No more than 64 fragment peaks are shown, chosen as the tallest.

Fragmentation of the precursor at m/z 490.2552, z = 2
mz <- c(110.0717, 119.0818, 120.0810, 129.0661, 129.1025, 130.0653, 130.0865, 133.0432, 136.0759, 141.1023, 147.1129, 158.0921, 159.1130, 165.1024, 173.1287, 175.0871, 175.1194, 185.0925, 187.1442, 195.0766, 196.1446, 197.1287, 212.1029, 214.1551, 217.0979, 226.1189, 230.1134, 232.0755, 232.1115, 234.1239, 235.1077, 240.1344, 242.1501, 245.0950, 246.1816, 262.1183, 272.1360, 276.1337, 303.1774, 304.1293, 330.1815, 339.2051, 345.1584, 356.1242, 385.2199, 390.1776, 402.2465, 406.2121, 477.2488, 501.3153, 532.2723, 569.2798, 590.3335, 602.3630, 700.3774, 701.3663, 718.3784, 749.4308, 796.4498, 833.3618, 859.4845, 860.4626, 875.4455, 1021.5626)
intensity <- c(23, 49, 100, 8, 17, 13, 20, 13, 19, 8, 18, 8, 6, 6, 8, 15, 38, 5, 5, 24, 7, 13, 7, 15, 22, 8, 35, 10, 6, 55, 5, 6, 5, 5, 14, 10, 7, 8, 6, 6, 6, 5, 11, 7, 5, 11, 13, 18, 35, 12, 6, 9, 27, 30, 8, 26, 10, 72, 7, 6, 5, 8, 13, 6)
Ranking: {"NFQIAC[Carbamidomethyl]VK": 0.99}
Mods: carbamidomethylation on C6
Monoisotopic mass: 978.4957 Da
Precursor mass error: +0.2 ppm
Backbone bonds with an ion: 6 of 7
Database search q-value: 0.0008
Measured neutral mass: 978.496 Da
Residues whose order the peaks leave open: N1-F2
Fragment assignments: 120.0810 Imm-F, 129.1025 y1-H2O, 130.0865 y1-NH3, 133.0432 Imm-C(cam), 147.1129 y1, 234.1239 a2, 245.0950 b2-NH3, 246.1816 y2, 262.1183 b2, 345.1584 int. IAC[Carbamidomethyl], 390.1776 b3, 406.2121 y3, 477.2488 y4, 590.3335 y5, 701.3663 y6-NH3

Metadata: Species listed for the study: Spodoptera frugiperda and Trichoplusia ni. Sample details: strain: Sf21; material: cells; extract: tryptic peptides, high pH reversed-phase prefractionated; method: MaxQuant Andromeda peak list, HCD FTMS. Proteins were digested with trypsin. Where isotope peaks gave a fragment's charge, it was converted to its singly charged m/z.